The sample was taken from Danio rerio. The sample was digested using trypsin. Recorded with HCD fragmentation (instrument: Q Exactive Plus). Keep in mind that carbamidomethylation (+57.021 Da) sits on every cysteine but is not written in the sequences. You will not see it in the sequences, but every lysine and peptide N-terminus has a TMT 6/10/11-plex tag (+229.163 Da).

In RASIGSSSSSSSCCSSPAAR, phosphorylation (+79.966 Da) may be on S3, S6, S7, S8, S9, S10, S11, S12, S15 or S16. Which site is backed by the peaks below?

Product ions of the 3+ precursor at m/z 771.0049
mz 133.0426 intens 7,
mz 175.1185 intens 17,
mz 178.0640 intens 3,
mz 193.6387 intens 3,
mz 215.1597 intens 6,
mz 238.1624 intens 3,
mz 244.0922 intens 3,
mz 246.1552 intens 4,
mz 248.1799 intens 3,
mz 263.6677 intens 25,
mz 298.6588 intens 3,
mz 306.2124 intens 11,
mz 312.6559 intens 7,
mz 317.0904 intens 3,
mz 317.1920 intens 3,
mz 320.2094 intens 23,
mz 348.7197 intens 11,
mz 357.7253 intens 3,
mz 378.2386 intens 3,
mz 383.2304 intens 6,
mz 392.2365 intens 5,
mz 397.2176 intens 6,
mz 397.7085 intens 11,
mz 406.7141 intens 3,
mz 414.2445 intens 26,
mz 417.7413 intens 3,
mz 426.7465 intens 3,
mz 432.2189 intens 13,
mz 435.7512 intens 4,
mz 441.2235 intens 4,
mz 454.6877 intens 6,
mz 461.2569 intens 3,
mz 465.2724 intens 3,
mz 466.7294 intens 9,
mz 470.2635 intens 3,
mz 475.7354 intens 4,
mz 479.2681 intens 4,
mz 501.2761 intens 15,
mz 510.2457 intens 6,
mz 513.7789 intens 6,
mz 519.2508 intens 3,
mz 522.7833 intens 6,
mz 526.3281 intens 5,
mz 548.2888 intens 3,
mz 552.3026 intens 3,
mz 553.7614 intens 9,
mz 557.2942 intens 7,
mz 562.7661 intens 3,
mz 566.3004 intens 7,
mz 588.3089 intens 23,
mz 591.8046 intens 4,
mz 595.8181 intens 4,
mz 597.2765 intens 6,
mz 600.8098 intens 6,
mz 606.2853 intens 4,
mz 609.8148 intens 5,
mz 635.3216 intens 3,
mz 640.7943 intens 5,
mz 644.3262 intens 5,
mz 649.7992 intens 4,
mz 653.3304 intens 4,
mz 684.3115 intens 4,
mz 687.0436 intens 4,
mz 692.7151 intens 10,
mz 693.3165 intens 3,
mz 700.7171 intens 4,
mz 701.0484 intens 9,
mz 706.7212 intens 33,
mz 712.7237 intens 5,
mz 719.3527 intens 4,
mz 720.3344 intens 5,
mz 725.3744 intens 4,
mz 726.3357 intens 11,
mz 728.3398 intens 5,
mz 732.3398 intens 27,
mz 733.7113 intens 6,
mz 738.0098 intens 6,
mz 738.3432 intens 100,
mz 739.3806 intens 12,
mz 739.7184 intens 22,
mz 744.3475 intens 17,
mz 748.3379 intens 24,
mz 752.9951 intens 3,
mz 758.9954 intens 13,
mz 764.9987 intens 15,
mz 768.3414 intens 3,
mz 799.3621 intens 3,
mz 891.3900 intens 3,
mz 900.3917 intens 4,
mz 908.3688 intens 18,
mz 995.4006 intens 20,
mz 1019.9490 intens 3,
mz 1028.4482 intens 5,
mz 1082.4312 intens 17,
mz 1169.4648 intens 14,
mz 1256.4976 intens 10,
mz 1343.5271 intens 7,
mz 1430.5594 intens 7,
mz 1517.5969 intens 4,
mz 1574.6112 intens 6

RAS[+79.9663]IGSSSSSSSCCSSPAAR, modified at S3. Take b3^2 at 312.6559, b5^2 at 397.7085 and y16 at 1574.6112: this evidence fits S3 and not S6. For b3^2 at 312.6559, b5^2 at 397.7085 and y14 at 1430.5594, S3 gives a match and placement on S7 gives none. Take b5^2 at 397.7085, y13 at 1343.5271 and y14 at 1430.5594: this evidence fits S3 and not S8.

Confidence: very strong
Assignments:
imm C(cam) 133.0426
y1 175.1185
b1^2 193.6387
y2 246.1552
b3-H3PO4^2 263.6677
b3^2 312.6559
y3 317.1920
b4-H3PO4^2 320.2094
b5-H3PO4^2 348.7197
b6-H3PO4^2 392.2365
y4-NH3 397.2176
b5^2 397.7085
y4 414.2445
b6-H2O^2 432.2189
b7-H3PO4^2 435.7512
b6^2 441.2235
y8^2 454.6877
b7-H2O^2 475.7354
b8-H3PO4^2 479.2681
y5 501.2761
b8-H2O^2 519.2508
b9-H3PO4^2 522.7833
b3-H3PO4 526.3281
b9-H2O^2 562.7661
b10-H3PO4^2 566.3004
y6 588.3089
b11-H3PO4^2 609.8148
b11-H2O^2 649.7992
b12-H3PO4^2 653.3304
b12-H2O^2 693.3165
parent-H3PO4^3 738.3432
y7 748.3379
parent-H2O^3 764.9987
b16-H3PO4^2 900.3917
y8 908.3688
y9 995.4006
b19-H3PO4^2 1019.9490
y10 1082.4312
y11 1169.4648
y12 1256.4976
y13 1343.5271
y14 1430.5594
y15 1517.5969
y16 1574.6112